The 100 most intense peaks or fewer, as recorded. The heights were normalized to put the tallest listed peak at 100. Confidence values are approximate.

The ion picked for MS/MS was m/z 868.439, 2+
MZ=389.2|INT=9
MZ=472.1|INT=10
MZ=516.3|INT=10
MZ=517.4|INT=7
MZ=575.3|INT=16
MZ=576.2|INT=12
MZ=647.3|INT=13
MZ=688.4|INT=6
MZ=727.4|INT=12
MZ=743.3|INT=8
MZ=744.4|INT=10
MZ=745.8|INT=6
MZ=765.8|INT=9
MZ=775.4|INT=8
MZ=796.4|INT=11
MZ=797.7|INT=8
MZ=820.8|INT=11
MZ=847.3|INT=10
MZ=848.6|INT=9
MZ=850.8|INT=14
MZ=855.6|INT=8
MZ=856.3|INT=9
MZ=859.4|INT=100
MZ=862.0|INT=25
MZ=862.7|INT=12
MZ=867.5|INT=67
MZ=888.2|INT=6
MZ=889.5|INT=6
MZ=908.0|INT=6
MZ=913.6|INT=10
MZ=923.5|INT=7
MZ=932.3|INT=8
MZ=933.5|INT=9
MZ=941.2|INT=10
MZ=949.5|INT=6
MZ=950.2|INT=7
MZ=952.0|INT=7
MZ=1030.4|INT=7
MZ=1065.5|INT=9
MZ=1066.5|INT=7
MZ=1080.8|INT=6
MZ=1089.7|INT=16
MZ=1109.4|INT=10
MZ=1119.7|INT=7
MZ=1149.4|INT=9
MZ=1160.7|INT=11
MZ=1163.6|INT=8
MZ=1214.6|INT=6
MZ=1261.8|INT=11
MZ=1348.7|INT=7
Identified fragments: y3 (389.2) | y5 (575.3) | b6 (647.3) | y6 (688.4) | y7 (775.4) | b8 (847.3) | precursor-18^2 (859.4) | y8 (889.5) | b10-18 (1030.4) | y10 (1089.7) | y11 (1160.7) | y12 (1261.8)
Best candidate: YPDVTASLNSLGETIR (0.99)
Elemental formula: C75H122N20O27
Bonds covered: 8 of 15
Source protein: Carboxymuconolactone decarboxylase (dsmv_2993, S7TKR8)
Residues: 18-33
Organism: Desulfococcus multivorans
Observed mass: 1734.863 Da
Order not shown by the fragments: Y1-V4, S7-L8, G12-E13, T14-R16

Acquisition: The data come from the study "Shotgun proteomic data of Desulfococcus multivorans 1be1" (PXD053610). In terms of species, the sample is from Desulfococcus multivorans DSM 2059. Sample conditions: strain: 1be1 (DSM 2059); material: cells; extract: whole-cell lysate, tryptic digest (soluble proteins, shotgun). Digestion: trypsin. Spectra were acquired on Bruker Daltonics amaZon series. Low-resolution MS/MS; allow 0.5 m/z on fragment masses.